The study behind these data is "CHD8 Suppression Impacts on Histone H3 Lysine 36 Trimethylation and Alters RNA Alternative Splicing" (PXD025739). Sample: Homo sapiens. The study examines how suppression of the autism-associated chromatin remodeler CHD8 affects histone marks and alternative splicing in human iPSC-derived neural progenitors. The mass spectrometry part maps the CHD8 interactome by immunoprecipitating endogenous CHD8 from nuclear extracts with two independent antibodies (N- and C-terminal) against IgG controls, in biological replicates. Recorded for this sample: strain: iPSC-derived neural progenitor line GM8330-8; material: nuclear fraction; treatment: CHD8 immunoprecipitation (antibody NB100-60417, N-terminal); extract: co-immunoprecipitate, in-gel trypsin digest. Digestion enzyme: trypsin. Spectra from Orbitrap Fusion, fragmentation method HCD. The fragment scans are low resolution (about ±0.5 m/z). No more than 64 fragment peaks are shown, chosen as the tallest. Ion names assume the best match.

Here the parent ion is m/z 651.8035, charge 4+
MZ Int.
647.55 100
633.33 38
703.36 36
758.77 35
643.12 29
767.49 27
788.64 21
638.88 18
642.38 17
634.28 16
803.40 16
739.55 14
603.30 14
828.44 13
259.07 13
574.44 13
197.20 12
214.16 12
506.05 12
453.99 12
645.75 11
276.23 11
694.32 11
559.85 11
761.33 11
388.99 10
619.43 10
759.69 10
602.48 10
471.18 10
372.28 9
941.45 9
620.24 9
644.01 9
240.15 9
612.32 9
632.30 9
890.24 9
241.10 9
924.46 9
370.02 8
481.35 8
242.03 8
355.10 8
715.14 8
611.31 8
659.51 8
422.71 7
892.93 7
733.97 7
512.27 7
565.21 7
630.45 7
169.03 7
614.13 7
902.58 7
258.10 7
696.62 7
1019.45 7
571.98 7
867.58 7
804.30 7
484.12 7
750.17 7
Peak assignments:
- y5, 632.30
- y6, 761.33
- y7, 890.24
- y8, 1019.45
- y9^2, 574.44
- y10^2, 638.88
- y11^2, 703.36
- y12^2, 767.49
- y14^2, 867.58
- y15^2, 924.46
- y16^3, 659.51
- y19^3, 788.64
- b5-H2O, 611.31
- b5-NH3, 612.32
- b8-NH3, 941.45
- a2, 214.16
- y12-H2O^2 or y12-NH3^2, 758.77
- precursor-H2O^4, 647.55
Potential peptides:
1. QLEEEKNSLQEQ(deam)QEEEEEARK - 65%
2. QLEEEKNSLQEQQ(deam)EEEEEARK - 30%
The doubt is over which residue is modified.
Organism: Homo sapiens | Observed mass: 2603.185 Da